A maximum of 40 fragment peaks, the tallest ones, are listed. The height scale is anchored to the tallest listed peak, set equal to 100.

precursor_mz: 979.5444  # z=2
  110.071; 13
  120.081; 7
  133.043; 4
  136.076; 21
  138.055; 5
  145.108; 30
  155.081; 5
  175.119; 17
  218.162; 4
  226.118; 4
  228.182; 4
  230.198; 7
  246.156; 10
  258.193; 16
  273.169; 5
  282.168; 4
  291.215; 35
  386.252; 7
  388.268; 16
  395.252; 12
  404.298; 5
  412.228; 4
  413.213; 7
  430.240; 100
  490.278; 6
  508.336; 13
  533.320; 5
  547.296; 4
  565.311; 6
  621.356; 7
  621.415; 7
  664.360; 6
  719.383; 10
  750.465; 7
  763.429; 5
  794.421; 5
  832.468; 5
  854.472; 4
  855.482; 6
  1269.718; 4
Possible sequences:
#1 [+144.1021]-LYSGPGIVGNVLVDPSAR (0.90)
PTMs: an iTRAQ 4-plex tag on the N-terminus | Mass error: -0.6 ppm | Explained intensity: 56% | Cleavages seen: 7 of 17 | Protein match: Mannose-1-phosphate guanylyltransferase catalytic subunit beta (Gmppb, Q8BTZ7) | Measured neutral mass: 1957.074 Da | Residues whose order the peaks leave open: Y2-G4, P5-G6, V8-D14, P15-S16
Peak identities: {"136.08": "Imm-Y", "145.11": "cleaved tag", "155.08": "int. GP", "175.12": "y1", "230.20": "a1", "246.16": "y2", "258.19": "b1", "412.23": "y4-H2O", "413.21": "y4-NH3", "430.24": "y4", "490.28": "b3-H2O", "547.30": "b4-H2O", "565.31": "b4", "719.38": "b6", "832.47": "b7"}

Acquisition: Sample species: Mus musculus. The sample: material: sperm; itraq mix: Cmtm4 knockout and wild type. The protease here was trypsin. The spectra were recorded on Q Exactive.